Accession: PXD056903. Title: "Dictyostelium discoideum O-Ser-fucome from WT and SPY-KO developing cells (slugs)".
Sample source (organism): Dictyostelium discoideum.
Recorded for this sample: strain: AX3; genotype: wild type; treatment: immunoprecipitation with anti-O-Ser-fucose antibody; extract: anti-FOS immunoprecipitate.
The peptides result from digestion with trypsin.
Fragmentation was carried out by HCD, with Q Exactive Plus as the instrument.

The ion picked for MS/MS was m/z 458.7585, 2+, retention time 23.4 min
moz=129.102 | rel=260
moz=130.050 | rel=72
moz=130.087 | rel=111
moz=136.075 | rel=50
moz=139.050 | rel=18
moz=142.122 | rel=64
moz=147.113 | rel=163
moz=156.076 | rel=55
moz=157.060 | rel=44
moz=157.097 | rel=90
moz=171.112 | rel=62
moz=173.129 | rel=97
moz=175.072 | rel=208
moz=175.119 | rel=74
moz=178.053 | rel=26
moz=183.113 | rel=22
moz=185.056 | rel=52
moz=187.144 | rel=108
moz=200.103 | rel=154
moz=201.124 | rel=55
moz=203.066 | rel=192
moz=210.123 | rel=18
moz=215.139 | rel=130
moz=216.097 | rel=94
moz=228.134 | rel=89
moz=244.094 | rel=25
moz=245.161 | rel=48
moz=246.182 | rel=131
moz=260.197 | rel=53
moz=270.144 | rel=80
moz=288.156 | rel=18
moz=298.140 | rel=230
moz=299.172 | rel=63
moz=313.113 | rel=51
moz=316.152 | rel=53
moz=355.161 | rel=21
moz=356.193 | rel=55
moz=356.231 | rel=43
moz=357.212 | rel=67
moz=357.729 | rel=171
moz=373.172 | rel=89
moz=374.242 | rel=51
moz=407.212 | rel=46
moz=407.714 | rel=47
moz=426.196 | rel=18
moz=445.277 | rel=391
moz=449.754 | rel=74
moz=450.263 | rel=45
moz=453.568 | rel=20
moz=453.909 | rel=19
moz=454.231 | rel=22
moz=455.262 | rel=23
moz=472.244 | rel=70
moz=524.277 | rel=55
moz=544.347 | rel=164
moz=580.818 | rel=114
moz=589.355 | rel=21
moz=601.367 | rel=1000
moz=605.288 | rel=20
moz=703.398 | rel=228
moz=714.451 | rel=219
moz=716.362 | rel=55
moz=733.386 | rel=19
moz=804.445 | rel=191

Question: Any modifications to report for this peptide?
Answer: The answer is no.

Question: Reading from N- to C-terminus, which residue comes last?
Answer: Lysine, written K.

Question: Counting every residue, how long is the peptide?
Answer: Residues: 9.

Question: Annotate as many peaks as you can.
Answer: 147.113 is y1 +K; 246.182 is y2 +V; 374.242 is y3 +Q; 445.277 is y4 +A; 544.347 is y5 +V; 601.367 is y6 +G; 714.451 is y7 +L; 357.729 is y7 2+; 203.066 is b2 +DS; 316.152 is b3 +L; 373.172 is b4 +G; 472.244 is b5 +V; 129.102 is y1-H2O; 130.087 is y1-NH3; 356.231 is y3-H2O; 357.212 is y3-NH3; 185.056 is b2-H2O; 298.140 is b3-H2O; 355.161 is b4-H2O; 454.231 is b5-H2O; 175.072 is a2; 288.156 is a3; 449.754 is precursor-H2O 2+; 157.097 is internal GV; 171.112 is internal LG; 173.129 is internal SL-CO; 183.113 is internal SL-H2O; 200.103 is internal AQ; 201.124 is internal SL; 228.134 is internal QV; 299.172 is internal VAQ; 356.193 is internal GVAQ

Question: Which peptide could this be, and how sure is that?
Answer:
#1 DSLGVAQVK (prob. 0.99)

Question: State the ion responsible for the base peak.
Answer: At m/z 601.367: y6, corresponding to the last 6 residues (GVAQVK), charge 1+.

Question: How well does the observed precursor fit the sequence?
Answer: That is an error of -0.1 ppm, since the calculated m/z is 458.7585.

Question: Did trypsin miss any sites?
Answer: Missed cleavages: none.

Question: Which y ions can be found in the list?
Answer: y1, y2, y3, y4, y5, y6 and y7.